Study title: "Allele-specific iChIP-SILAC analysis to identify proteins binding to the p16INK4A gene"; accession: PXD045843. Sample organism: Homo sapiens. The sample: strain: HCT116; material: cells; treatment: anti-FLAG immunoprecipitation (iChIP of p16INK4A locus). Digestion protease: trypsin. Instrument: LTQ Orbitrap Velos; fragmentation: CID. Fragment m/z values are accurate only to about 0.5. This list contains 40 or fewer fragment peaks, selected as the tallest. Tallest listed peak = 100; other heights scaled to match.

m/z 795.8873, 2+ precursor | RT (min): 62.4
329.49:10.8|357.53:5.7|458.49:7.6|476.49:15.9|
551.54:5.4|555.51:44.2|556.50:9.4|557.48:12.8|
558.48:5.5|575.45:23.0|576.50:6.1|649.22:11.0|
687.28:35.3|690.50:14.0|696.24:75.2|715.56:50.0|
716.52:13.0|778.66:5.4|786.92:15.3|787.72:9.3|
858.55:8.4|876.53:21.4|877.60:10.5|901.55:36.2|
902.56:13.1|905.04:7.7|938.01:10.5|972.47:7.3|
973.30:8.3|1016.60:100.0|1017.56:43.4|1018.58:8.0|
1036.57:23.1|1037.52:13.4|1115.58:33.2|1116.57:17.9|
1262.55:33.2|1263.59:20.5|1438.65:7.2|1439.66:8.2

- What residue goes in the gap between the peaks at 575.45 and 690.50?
  Peak-to-peak difference 115.05; matches aspartate (D), residue mass 115.03.

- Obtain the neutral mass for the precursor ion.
  1589.760 Da; that is (m/z − 1.00728) times 2.

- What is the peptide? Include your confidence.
  SIQFVDWC(+57.02)PTGFK(+6.02)
Match confidence: confident, 99%
Lower-ranked matches: none in contention

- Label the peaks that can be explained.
  b3 (329.49), y3 (357.53), b4 (476.49), y5 (555.51), y5 isotope (556.50), b5-H2O (557.48), b5 (575.45), b5 isotope (576.50), b6 (690.50), y11^2 (696.24), y6 (715.56), y6 isotope (716.52), precursor-H2O^2 (786.92), b7-H2O (858.55), b7 (876.53), b7 isotope (877.60), y7 (901.55), y7 isotope (902.56), y8 (1016.60), y8 isotope (1017.56), b8 (1036.57), b8 isotope (1037.52), y9 (1115.58), y10 (1262.55), y10 isotope (1263.59), b12 (1438.65)

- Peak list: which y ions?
  y3, y5, y6, y7, y8, y9, y10 and y11.

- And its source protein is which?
  Tubulin alpha-1B chain (TUBA1B, P68363), residues 340 to 352; it is shared, with other genes numbering 1.

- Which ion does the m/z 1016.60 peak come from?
  The signal at m/z 1016.60 is annotated y8: the last 8 residues (DWCPTGFK), charge 1+.